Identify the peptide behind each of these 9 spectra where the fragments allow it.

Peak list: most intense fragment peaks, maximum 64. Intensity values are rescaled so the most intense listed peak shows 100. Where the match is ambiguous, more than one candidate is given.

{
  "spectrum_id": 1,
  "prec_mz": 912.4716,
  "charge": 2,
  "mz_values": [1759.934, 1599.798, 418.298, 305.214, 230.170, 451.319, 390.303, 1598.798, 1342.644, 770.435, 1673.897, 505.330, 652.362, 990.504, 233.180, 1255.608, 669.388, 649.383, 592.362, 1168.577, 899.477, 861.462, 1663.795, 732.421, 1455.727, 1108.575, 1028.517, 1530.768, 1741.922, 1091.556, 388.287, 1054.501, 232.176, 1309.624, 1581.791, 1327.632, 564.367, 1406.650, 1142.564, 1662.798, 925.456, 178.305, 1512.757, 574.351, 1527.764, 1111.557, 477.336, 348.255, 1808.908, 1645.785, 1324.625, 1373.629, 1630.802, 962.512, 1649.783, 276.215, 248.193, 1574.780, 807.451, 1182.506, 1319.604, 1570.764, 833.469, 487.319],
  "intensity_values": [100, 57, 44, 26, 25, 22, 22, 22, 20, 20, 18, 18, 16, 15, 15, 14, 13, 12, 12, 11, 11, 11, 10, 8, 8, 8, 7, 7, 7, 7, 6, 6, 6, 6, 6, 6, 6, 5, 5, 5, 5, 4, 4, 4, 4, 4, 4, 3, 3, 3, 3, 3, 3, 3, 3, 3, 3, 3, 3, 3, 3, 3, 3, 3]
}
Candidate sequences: {"[TMTpro]-LSSGM[Oxidation]EETW[Dioxidation]K[TMTpro]": 0.90}
Explained intensity: 49%
Ions assigned: 418.298 [b1], 305.214 [tag ion], 451.319 [y1], 390.303 [a1], 1342.644 [y9-64], 770.435 [y3], 505.330 [b2], 652.362 [y2-17], 990.504 [b7-64], 1255.608 [y8-64], 669.388 [y2], 649.383 [b4], 592.362 [b3], 1168.577 [y7-64], 899.477 [y4], 861.462 [b6-64], 732.421 [b5-64], 1028.517 [y5], 1091.556 [b8-64], 1054.501 [b7], 1309.624 [b9-64], 564.367 [a3], 1406.650 [y9], 925.456 [b6], 574.351 [b3-18], 1111.557 [y6-64], 477.336 [a2], 1373.629 [b9], 1319.604 [y8], 487.319 [b2-18]

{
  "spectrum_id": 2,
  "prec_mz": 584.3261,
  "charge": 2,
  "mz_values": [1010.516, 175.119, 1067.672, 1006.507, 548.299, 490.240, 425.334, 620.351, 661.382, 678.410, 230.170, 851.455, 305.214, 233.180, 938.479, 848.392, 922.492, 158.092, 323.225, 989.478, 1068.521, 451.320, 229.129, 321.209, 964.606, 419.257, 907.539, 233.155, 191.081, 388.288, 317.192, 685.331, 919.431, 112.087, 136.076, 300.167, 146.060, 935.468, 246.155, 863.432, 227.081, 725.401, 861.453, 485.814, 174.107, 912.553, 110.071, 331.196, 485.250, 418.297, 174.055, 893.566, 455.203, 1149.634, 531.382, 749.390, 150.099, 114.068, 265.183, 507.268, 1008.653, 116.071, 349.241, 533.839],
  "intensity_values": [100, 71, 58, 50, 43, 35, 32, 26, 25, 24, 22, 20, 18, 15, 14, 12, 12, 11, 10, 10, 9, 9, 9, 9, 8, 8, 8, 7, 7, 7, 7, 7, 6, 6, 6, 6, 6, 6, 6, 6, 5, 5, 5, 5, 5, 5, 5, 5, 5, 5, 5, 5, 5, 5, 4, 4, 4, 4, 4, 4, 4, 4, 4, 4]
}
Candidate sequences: {"[TMTpro]-NELW[Trp->Kynurenin]AAR": 0.90}
Explained intensity: 36%
Ions assigned: 175.119 [y1], 548.299 [b2], 490.240 [y4-17], 620.351 [y5], 661.382 [b3], 851.455 [b4], 305.214 [tag ion], 922.492 [b5], 158.092 [y1-17], 229.129 [y2-17], 419.257 [b1], 317.192 [y3], 112.087 [R-17 immonium], 300.167 [y3-17], 246.155 [y2], 749.390 [y6], 507.268 [y4]

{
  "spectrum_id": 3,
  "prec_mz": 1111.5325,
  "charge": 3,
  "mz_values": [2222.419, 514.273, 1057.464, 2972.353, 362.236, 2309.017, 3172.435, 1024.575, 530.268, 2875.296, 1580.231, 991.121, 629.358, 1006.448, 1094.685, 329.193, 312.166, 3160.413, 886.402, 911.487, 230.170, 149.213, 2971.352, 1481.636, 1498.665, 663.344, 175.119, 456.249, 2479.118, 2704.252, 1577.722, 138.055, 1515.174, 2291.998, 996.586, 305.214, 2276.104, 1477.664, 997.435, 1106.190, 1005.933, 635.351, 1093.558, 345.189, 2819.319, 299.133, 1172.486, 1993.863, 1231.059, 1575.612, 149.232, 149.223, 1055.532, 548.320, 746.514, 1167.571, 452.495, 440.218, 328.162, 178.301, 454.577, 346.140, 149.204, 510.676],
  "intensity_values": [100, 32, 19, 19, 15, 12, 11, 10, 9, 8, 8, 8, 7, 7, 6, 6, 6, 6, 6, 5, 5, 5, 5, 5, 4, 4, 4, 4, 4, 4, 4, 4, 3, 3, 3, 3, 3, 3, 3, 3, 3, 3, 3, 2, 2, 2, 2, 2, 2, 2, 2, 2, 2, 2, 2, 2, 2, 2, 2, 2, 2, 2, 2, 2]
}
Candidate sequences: {"[TMTpro]-GPP[Oxidation]GPQGLP[Oxidation]GQPGTAGEP[Oxidation]GRDGNP[Oxidation]GSDGQPGR": 0.35}
Ions assigned: 514.273 [y5], 1057.464 [y11], 362.236 [b1], 2309.017 [y24], 1024.575 [b8], 991.121 [y31^3+], 629.358 [b4], 329.193 [y3], 312.166 [y3-17], 886.402 [y9], 911.487 [b7], 2971.352 [y31], 1481.636 [y15-17], 1498.665 [y15], 175.119 [y1], 2479.118 [y26], 2291.998 [y24-17], 996.586 [a8], 305.214 [tag ion], 2276.104 [b21], 1477.664 [y31-17^2+], 997.435 [y21-17^2+], 2819.319 [b27], 299.133 [int P[Oxidation]GQ], 1172.486 [y12], 1993.863 [y21-17], 1231.059 [y26-18^2+]

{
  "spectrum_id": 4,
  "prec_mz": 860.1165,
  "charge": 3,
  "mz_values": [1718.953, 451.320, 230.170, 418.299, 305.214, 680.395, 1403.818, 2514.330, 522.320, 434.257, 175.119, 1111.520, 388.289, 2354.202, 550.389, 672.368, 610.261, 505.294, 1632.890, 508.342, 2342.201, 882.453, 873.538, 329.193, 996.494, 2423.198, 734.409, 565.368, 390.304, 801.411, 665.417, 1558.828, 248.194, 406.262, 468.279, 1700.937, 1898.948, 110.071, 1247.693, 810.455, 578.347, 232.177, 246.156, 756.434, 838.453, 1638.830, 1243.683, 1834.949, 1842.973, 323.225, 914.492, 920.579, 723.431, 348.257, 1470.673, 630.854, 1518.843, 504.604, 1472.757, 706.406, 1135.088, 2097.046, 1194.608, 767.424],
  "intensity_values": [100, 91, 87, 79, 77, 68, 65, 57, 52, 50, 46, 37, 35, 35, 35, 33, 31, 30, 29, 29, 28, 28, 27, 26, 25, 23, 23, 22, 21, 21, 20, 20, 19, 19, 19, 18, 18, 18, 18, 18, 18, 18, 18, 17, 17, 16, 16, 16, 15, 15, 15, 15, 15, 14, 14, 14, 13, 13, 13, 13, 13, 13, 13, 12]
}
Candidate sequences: {"[TMTpro]-LFDSN[Deamidated]NDGK[TMTpro]LELTEM[Oxidation]AR": 0.90, "[TMTpro]-LFDSNN[Deamidated]DGK[TMTpro]LELTEM[Oxidation]AR": 0.05}
Explained intensity: 39%
Ions assigned for the first candidate: 418.299 [b1], 305.214 [tag ion], 680.395 [b3], 1403.818 [y10-64], 175.119 [y1], 1111.520 [b7], 672.368 [y6-64], 1632.890 [y12-64], 882.453 [b5], 329.193 [y3-64], 996.494 [b6], 734.409 [y10^2+], 565.368 [b2], 390.304 [a1], 801.411 [y7-64], 1898.948 [y14], 246.156 [y2], 1834.949 [y14-64], 1842.973 [b11], 914.492 [y8-64], 1518.843 [y11-64], 2097.046 [y16-64], 767.424 [b4]

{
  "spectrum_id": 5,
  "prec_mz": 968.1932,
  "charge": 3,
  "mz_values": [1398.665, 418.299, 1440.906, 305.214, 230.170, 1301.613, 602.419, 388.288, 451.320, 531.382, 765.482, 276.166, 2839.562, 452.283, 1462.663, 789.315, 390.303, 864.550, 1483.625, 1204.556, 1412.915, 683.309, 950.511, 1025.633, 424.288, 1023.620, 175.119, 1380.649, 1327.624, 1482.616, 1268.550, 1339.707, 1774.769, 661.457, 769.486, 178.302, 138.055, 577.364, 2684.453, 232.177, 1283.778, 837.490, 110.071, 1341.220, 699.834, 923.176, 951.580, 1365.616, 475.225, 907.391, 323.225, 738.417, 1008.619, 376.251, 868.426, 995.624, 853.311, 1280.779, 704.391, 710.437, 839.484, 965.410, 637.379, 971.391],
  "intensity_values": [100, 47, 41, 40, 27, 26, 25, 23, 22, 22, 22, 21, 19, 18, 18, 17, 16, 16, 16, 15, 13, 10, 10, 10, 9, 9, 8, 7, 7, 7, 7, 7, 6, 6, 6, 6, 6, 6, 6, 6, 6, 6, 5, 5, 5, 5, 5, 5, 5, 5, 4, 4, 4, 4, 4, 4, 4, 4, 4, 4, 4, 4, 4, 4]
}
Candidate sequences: {"[TMTpro]-IIAYVSGK[TMTpro]PPPTVTW[Dioxidation]SM[Oxidation]NER": 0.85}
Explained intensity: 57%
Ions assigned: 1398.665 [y12-64], 418.299 [b1], 1440.906 [b8], 305.214 [tag ion], 1301.613 [y11-64], 602.419 [b3], 531.382 [b2], 765.482 [b4], 1462.663 [y12], 390.303 [a1], 864.550 [b5], 1204.556 [y10-64], 1412.915 [a8], 683.309 [y11^2+], 175.119 [y1], 1268.550 [y10], 769.486 [b9^2+], 577.364 [int SGK[TMTpro]], 951.580 [b6], 1365.616 [y11], 907.391 [y7-64], 853.311 [y6-17], 971.391 [y7]

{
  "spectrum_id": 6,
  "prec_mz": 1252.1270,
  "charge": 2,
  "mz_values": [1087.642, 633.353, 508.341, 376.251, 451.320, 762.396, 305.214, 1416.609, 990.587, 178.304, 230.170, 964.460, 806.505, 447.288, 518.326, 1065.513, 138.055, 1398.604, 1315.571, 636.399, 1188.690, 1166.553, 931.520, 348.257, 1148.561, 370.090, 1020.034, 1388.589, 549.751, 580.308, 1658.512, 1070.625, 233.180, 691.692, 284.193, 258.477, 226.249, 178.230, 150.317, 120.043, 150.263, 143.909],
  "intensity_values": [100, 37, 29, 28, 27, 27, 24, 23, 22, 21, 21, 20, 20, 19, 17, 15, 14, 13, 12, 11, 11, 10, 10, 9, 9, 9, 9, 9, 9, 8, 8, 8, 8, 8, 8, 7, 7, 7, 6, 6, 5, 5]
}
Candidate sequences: {"[+304.2071]-AAADEW[+15.9949]TTC[+45.9877]TPPSGLQGK[+304.2071]": 0.40}
Ions assigned: 1087.642 [y8], 633.353 [b4], 508.341 [y2], 376.251 [b1], 451.320 [y1], 762.396 [b5], 305.214 [tag ion], 1416.609 [b10], 990.587 [y7], 964.460 [b6], 806.505 [y5], 447.288 [b2], 518.326 [b3], 1065.513 [b7], 1398.604 [b10-18], 1315.571 [b9], 636.399 [y3], 1188.690 [y9], 1166.553 [b8], 348.257 [a1], 1148.561 [b8-18], 580.308 [int PPSGLQ], 1070.625 [y8-17]

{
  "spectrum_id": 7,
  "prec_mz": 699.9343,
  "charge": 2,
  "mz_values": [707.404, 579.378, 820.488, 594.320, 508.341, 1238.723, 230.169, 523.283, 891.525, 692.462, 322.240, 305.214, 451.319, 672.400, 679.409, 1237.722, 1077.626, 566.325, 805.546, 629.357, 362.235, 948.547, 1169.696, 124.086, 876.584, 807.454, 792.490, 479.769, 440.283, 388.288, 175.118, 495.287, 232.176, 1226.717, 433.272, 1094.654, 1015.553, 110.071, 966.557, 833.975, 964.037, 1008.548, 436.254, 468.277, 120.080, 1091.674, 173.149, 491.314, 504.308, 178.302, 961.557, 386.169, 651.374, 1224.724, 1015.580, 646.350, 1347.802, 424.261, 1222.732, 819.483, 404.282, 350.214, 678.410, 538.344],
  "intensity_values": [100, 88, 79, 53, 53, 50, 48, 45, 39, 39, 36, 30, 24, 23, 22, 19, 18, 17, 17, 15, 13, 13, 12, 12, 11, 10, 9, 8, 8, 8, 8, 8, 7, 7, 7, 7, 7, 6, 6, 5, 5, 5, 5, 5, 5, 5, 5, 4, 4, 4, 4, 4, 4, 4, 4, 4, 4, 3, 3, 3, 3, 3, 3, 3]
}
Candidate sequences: {"[TMTpro]-W[Dioxidation]ALIAGK[TMTpro]": 0.90}
Explained intensity: 60%
Ions assigned: 707.404 [b3], 579.378 [y3], 820.488 [b4], 594.320 [b2], 508.341 [y2], 523.283 [b1], 891.525 [b5], 692.462 [y4], 305.214 [tag ion], 451.319 [y1], 679.409 [a3], 566.325 [a2], 805.546 [y5], 948.547 [b6], 876.584 [y6], 792.490 [a4], 495.287 [a1], 491.314 [y2-17]

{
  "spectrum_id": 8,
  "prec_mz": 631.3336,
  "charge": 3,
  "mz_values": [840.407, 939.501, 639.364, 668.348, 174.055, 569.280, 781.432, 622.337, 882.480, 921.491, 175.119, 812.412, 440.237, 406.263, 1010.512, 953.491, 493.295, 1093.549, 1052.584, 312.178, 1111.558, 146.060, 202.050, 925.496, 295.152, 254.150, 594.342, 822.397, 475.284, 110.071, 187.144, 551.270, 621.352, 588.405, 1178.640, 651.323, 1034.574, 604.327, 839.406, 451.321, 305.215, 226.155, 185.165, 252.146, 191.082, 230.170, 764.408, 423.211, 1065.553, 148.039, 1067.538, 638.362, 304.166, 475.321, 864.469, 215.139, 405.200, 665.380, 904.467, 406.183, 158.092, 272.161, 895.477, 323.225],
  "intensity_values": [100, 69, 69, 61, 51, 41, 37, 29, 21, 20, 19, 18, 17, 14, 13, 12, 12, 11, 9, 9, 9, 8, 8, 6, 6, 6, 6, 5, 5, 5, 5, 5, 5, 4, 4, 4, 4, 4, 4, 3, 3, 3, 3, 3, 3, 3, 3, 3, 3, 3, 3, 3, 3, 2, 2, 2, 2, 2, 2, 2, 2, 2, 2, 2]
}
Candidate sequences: {"[TMTpro]-TSEW[Dioxidation]IGTIVEQHR": 0.45, "[TMTpro]-TSEW[Dioxidation]IGTLVEQHR": 0.45}
Ions assigned for the first candidate: 840.407 [b4], 939.501 [y8], 668.348 [y5], 569.280 [y4], 781.432 [y6], 622.337 [b3], 882.480 [y7], 921.491 [y8-18], 175.119 [y1], 812.412 [a4], 440.237 [y3], 406.263 [b1], 1010.512 [b6], 953.491 [b5], 493.295 [b2], 1093.549 [b7-18], 1052.584 [y9], 312.178 [y2], 1111.558 [b7], 925.496 [a5], 295.152 [y2-17], 254.150 [int IGT-18], 594.342 [a3], 822.397 [b4-18], 475.284 [b2-18], 110.071 [H immonium], 187.144 [int TI-28], 551.270 [y4-18], 651.323 [y5-17], 1034.574 [y9-18], 604.327 [b3-18], 305.215 [tag ion], 764.408 [y6-17], 423.211 [y3-17], 864.469 [y7-18], 215.139 [int TI], 158.092 [y1-17], 272.161 [int IGT]

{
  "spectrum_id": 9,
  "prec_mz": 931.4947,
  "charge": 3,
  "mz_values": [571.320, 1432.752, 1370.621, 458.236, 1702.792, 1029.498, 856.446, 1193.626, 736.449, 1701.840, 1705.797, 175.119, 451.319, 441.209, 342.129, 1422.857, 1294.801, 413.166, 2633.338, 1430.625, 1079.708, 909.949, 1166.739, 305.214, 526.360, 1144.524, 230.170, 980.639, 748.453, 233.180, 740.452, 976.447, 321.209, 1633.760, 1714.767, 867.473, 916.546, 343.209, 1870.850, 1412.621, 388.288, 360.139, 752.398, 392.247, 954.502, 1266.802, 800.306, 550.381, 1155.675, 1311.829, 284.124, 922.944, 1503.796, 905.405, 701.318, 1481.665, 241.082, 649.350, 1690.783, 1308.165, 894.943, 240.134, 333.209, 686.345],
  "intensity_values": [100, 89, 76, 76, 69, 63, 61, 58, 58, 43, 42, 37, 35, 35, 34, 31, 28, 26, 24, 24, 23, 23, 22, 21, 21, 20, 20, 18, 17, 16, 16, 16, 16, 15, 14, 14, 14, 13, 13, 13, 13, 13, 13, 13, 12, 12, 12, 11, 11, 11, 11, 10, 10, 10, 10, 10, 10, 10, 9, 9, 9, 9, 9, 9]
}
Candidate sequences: {"[TMTpro]-SK[TMTpro]VGVSQQPEDSQQDLPGER": 0.99}
Explained intensity: 40%
Ions assigned: 571.320 [y5], 1370.621 [y12], 458.236 [y4], 1029.498 [y9], 175.119 [y1], 441.209 [y4-17], 342.129 [int PED], 1422.857 [b8], 1294.801 [b7], 1079.708 [b5], 1166.739 [b6], 305.214 [tag ion], 1144.524 [y10], 980.639 [b4], 976.447 [y18-17^2+], 392.247 [b1], 1266.802 [a7], 284.124 [int PGE], 686.345 [y6]

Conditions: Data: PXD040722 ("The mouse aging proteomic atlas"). Sample origin: Mus musculus. Protease for the digest: trypsin. Instrument of acquisition: Orbitrap Fusion Lumos.